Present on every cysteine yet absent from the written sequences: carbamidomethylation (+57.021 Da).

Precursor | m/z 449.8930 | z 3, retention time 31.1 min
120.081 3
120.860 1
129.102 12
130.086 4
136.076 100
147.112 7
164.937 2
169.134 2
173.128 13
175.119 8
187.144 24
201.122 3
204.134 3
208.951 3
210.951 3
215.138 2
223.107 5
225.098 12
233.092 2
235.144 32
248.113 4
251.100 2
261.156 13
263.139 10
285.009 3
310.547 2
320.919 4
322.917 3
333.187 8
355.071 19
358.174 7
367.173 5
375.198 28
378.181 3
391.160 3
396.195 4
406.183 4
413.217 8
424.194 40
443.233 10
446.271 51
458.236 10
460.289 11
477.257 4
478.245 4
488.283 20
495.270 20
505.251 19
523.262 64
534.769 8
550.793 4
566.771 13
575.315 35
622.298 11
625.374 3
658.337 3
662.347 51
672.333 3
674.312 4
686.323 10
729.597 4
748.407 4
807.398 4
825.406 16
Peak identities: {"147.112": "y1", "204.134": "y2", "261.156": "y3", "375.198": "y4", "488.283": "y5", "575.315": "y6", "662.347": "y7", "825.406": "y8", "225.098": "b2", "367.173": "b4", "424.194": "b5", "523.262": "b6", "686.323": "b7", "129.102": "y1-H2O", "130.086": "y1-NH3", "358.174": "y4-NH3", "807.398": "y8-H2O", "406.183": "b5-H2O", "505.251": "b6-H2O", "378.181": "b8-H2O²⁺", "495.270": "a6", "173.128": "internal SI-CO", "201.122": "internal SI", "235.144": "internal VY-CO", "263.139": "internal VY", "136.076": "immonium Y"}
Match: HSAAGVYSSINGGK
P(correct): 99%
Elemental formula: C57H90N18O20; Theoretical neutral mass: 1346.6579 Da; Error: -0.5 ppm; Explained intensity: 67%; Bond coverage: 11 of 13; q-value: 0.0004

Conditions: Enzymatic digestion was performed using trypsin. Mass spectrometer: Q Exactive. Fragmentation method: HCD.